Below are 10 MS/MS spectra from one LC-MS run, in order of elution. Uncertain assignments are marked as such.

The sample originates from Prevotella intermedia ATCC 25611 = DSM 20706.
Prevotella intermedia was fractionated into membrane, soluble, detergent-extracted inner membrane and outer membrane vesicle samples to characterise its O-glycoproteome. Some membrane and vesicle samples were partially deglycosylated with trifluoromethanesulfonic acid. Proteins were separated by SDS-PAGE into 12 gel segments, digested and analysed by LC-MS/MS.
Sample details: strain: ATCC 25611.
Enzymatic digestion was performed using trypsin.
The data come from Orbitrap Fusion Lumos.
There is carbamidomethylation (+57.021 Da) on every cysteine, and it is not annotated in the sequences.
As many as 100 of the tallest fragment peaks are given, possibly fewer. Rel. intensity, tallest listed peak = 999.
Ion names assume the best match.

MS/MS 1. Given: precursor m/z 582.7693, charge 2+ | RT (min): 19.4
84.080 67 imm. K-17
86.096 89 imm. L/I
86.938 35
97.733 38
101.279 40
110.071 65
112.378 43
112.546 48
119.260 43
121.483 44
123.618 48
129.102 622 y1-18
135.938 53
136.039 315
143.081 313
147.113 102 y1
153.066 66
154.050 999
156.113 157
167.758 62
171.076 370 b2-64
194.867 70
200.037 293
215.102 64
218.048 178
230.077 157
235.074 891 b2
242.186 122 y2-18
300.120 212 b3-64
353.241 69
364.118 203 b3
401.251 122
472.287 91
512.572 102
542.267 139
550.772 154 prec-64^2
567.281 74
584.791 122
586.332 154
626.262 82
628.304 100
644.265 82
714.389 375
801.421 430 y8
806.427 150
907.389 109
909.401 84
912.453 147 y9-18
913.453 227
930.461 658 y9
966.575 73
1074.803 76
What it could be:
  SM(ox)ENGANANLK	fairly high

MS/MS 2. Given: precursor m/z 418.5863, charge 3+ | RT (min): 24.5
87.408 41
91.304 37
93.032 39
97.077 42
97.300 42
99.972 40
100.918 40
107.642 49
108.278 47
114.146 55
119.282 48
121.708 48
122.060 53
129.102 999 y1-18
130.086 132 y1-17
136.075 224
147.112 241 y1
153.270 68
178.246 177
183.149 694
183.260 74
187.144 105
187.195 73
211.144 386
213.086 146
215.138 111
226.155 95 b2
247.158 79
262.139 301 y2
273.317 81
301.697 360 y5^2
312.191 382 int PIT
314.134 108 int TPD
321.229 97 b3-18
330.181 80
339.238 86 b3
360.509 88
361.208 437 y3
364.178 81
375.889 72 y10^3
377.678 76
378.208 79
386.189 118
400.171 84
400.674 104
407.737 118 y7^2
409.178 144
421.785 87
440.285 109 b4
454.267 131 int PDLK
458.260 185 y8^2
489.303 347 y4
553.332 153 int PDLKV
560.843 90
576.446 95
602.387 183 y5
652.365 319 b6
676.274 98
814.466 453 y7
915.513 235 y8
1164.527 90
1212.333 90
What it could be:
  KPITPDLKVDK	high

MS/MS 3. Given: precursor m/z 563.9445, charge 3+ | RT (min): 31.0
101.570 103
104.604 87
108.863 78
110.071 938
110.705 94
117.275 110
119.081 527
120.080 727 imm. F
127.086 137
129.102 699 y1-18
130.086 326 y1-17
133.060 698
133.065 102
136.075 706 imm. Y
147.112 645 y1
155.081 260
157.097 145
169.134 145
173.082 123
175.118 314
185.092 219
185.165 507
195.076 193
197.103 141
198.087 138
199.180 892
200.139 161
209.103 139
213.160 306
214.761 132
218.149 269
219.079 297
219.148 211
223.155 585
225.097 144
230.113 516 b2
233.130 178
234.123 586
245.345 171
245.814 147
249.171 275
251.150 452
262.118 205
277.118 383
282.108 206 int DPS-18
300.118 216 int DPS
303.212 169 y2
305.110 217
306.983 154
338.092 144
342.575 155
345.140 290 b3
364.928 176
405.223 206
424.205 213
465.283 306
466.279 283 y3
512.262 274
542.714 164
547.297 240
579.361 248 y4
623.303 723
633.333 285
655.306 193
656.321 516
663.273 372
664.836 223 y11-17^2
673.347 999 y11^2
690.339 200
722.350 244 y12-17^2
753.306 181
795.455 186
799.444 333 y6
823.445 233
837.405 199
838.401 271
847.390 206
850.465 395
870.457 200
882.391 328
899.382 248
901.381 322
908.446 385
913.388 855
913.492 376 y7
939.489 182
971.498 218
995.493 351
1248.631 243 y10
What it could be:
  TQDPSFTNGYIYRK	high

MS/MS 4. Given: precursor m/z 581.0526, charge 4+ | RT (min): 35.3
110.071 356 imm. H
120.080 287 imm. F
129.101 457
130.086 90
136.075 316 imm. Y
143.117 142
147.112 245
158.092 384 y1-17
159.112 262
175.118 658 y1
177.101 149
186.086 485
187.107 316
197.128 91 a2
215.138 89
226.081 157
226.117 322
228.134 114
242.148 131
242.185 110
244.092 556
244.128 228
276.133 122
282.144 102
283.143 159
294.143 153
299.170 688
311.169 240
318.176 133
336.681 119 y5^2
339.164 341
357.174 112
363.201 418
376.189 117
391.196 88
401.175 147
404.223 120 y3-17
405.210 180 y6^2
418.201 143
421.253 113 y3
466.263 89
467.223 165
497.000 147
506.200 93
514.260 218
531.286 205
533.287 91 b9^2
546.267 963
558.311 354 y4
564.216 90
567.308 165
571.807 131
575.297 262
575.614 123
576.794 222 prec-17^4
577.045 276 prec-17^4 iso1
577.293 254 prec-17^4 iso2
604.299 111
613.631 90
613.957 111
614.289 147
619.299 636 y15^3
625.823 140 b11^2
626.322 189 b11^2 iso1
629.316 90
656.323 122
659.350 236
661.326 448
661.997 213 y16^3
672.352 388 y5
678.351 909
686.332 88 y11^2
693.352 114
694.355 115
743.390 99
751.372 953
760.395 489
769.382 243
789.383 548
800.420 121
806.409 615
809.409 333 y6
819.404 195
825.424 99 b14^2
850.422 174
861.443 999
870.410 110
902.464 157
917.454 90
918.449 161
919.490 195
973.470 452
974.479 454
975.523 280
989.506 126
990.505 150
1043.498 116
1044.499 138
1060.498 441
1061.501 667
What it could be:
  (pyro)-QLLKDNRVDANYVHNHVFR	high
Another precursor seems to contribute: NALTTLPMGGGK [z=2] - 147.112 is y1; 186.086 is b2; 299.170 is b3; 318.176 is y4; 546.267 is y6; 659.350 is y7; 760.395 is y8; 861.443 is y9

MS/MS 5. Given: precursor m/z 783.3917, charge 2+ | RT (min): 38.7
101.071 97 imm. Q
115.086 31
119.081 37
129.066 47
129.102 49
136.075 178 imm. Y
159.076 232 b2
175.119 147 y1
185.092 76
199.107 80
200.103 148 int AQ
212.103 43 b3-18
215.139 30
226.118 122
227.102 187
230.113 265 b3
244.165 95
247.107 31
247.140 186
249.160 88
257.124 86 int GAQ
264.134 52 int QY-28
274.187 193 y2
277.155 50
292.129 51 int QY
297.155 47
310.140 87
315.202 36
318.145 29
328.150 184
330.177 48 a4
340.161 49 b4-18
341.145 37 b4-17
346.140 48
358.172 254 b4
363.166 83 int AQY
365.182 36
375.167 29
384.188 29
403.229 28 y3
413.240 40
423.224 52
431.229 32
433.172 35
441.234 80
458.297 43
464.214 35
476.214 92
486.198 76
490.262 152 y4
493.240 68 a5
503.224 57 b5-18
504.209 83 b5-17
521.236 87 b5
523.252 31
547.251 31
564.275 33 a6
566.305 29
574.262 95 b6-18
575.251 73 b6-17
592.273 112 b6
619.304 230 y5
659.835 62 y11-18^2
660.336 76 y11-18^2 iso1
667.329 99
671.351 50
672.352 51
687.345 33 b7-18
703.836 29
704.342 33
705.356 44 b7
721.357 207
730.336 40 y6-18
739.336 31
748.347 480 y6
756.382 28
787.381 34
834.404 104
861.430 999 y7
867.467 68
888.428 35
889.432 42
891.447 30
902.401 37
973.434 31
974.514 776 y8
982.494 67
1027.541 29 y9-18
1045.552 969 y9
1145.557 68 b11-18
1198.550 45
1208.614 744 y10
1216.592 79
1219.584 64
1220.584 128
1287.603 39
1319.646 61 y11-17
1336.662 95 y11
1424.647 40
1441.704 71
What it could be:
  TGAQYAILEESEVR	high
Another precursor seems to contribute: AGIPETLPEPQAYDTSINHAPK [z=3] - 129.066 is b2; 244.165 is y2; 315.202 is y3; 566.305 is y5; 867.467 is y8; 982.494 is y9; 1216.592 is y11; 1441.704 is y13

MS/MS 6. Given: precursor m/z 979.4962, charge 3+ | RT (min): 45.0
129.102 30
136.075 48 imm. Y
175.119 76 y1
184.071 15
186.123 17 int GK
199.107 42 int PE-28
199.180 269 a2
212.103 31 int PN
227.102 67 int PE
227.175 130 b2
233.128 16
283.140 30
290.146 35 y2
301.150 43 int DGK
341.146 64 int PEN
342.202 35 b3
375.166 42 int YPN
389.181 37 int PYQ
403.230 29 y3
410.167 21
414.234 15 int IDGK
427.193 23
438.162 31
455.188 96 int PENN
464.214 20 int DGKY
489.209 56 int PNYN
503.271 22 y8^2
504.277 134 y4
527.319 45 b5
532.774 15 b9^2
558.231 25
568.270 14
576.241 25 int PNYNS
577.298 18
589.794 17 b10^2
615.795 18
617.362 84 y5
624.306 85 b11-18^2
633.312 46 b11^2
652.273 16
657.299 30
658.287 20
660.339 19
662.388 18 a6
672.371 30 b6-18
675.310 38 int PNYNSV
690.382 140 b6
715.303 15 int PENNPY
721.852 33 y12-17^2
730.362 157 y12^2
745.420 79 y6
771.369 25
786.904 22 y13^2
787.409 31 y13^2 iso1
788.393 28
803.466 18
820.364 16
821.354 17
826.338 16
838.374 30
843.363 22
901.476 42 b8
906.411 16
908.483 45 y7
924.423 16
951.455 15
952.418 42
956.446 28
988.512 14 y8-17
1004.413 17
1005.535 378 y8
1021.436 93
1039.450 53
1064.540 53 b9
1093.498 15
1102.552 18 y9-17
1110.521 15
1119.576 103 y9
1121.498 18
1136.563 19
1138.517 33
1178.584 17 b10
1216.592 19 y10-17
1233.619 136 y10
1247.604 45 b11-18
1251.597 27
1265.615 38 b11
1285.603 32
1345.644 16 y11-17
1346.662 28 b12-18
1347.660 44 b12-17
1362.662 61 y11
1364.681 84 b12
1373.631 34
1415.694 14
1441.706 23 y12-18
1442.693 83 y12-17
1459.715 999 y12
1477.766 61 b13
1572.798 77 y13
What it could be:
  LIDGKYPNYNSVIPENNPYQITIDR	high

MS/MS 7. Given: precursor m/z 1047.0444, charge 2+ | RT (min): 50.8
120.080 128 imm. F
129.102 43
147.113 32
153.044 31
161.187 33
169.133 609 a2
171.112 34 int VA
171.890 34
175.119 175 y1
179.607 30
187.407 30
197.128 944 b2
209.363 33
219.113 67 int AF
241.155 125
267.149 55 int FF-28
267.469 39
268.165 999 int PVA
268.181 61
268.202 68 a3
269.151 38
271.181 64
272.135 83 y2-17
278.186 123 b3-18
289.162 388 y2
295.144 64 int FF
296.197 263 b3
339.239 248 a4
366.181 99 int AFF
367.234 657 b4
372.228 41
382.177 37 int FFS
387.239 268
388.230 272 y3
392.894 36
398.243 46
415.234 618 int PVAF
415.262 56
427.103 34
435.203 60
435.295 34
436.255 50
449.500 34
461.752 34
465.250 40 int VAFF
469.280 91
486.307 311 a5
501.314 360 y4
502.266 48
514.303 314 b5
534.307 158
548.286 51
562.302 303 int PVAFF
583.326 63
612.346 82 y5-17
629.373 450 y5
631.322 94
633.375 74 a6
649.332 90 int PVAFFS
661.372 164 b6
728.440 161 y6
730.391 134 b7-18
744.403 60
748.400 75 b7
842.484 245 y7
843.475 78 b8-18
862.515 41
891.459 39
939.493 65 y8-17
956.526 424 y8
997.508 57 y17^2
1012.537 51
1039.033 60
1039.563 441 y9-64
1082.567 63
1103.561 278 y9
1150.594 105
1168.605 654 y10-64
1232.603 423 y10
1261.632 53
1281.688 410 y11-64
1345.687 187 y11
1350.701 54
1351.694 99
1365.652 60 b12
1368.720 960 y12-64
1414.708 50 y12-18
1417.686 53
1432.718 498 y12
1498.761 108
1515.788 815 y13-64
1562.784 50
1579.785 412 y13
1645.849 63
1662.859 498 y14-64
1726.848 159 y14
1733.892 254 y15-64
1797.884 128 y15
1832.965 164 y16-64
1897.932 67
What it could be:
  VPVAFFSLEM(ox)NNVQLVNR	high

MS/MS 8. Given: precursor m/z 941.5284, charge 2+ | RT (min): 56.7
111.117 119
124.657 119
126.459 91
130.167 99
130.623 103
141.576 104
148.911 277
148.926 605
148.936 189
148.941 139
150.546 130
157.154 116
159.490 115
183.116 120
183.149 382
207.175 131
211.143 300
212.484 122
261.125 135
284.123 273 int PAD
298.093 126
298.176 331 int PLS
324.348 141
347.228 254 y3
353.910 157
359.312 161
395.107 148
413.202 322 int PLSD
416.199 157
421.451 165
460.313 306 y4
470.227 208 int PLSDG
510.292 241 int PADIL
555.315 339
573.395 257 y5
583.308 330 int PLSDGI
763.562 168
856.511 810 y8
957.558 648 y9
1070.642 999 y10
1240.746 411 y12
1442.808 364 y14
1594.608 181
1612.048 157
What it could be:
  AGTPLSDGIITPADILSIK	fairly high

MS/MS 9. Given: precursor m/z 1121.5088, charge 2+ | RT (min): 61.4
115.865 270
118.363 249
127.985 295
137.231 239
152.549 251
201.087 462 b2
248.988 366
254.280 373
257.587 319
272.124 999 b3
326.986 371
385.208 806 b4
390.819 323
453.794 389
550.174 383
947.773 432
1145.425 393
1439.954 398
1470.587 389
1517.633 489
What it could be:
  AEAIYLLGDM(ox)FDFWDEYK	low

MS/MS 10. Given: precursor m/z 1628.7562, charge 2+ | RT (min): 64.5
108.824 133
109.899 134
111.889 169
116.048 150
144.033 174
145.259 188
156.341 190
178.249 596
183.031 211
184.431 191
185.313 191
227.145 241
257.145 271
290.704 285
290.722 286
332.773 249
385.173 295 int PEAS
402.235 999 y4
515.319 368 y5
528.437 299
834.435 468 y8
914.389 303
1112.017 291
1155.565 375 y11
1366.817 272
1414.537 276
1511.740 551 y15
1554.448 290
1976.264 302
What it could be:
  SETAMAPEASPSMDVGALGDIASSFGFDLPTGK	low